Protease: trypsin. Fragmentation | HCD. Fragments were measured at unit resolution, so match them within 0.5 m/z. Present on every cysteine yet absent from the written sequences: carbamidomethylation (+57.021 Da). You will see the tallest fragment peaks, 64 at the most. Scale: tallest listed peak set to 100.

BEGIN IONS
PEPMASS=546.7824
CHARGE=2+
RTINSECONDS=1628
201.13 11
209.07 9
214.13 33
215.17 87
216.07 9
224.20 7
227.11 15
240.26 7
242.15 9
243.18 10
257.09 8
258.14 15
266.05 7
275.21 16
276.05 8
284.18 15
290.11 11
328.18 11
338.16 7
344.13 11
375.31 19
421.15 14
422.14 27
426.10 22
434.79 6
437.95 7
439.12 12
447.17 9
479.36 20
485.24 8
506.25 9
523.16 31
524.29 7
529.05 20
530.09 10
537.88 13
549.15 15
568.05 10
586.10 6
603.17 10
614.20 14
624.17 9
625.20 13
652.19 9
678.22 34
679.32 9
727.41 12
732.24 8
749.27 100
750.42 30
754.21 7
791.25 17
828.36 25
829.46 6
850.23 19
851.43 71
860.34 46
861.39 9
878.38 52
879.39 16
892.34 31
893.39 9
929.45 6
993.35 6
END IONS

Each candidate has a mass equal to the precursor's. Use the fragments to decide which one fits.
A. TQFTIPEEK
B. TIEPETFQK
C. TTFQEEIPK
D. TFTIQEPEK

Answer B: TIEPETFQK.

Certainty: very high, 99%
Fragment matches: {"215.17": "b2", "257.09": "y2-H2O", "258.14": "y2-NH3", "275.21": "y2", "344.13": "b3", "375.31": "y6++", "422.14": "y3", "506.25": "y4-NH3", "523.16": "y4", "524.29": "y4 isotope", "537.88": "precursor-H2O++", "652.19": "y5", "732.24": "y6-NH3", "749.27": "y6", "750.42": "y6 isotope", "878.38": "y7", "879.39": "y7 isotope", "929.45": "b8-NH3"}